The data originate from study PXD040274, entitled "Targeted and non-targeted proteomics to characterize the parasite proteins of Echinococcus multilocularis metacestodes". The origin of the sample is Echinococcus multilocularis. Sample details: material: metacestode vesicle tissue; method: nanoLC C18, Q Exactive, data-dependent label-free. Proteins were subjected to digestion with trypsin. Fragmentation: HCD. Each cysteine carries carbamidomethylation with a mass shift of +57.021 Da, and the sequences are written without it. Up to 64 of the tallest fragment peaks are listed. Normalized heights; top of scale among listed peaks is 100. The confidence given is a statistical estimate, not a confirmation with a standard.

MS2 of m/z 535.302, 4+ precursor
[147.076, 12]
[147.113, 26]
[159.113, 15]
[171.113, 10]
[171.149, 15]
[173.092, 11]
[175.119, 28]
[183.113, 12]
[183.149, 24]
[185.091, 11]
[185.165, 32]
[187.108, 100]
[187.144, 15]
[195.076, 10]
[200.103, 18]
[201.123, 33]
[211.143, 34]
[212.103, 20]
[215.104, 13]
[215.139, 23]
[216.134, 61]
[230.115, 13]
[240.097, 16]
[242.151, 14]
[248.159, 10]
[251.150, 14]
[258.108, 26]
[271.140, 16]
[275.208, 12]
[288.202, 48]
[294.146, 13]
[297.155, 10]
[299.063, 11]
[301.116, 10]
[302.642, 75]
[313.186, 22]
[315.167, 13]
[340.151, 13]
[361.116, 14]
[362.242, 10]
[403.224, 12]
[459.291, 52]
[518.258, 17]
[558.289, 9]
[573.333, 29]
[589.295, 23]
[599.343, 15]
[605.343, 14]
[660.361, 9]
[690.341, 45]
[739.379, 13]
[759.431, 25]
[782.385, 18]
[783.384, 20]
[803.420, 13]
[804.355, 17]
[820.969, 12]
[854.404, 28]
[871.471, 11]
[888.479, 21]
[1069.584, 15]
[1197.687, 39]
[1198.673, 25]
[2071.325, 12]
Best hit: AAQEVGGISKPLVESVNPSKK - 90%
Modifications: none
Bonds covered: 9 of 20
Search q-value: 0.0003
Source protein: Expressed protein (EmuJ_000235800, A0A087W1M0)
Organism: Echinococcus multilocularis
Neutral mass: 2137.179 Da
Explained peaks:
y(4): 459.291
y(11): 1197.687
y(5): 573.333
y(1): 147.113
y(7): 759.431
y(8): 888.479
b(3): 271.140
y(11)²⁺: 599.343
y(2): 275.208
y(3): 362.242